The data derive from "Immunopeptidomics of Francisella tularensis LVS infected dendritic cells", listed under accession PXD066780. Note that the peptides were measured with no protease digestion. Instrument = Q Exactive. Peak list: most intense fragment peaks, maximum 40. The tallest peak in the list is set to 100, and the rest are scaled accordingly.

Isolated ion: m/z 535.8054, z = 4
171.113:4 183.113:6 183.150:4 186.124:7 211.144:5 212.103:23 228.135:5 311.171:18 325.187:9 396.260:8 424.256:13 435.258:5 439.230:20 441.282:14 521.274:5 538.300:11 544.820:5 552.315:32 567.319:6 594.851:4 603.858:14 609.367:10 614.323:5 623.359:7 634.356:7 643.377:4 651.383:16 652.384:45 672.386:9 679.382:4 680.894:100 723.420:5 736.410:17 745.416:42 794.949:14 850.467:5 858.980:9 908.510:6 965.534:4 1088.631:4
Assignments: {"y10 2+": 603.858, "y11 2+": 652.384, "y11 3+": 435.258, "y12 2+": 680.894, "y13 2+": 745.416, "y14 2+": 794.949, "y15 2+": 858.980, "y16 2+": 908.510, "y17 2+": 965.534, "b2": 211.144, "b3": 325.187, "b4": 424.256, "b5": 552.315, "b6": 651.383, "y9-NH3": 1088.631, "y9-NH3 2+": 544.820, "y10-H2O 2+": 594.851, "y11-H2O 2+": 643.377, "y12-NH3 2+": 672.386, "y13-H2O 2+": 736.410, "y15-NH3 2+": 850.467, "b6-NH3": 634.356, "a2": 183.150, "a4": 396.260, "int(PN)": 212.103, "int(VQ)": 228.135, "int(PNV)": 311.171, "int(PNVQ)": 439.230, "int(PNVQV)": 538.300}
First choice: LPNVQVEGPTPNRPRKQLP
Confidence: 90%
Modifications: none
Elemental formula: C94H158N30O27
Cleavages seen: 8 of 18
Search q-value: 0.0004
Protein's organism: Mus musculus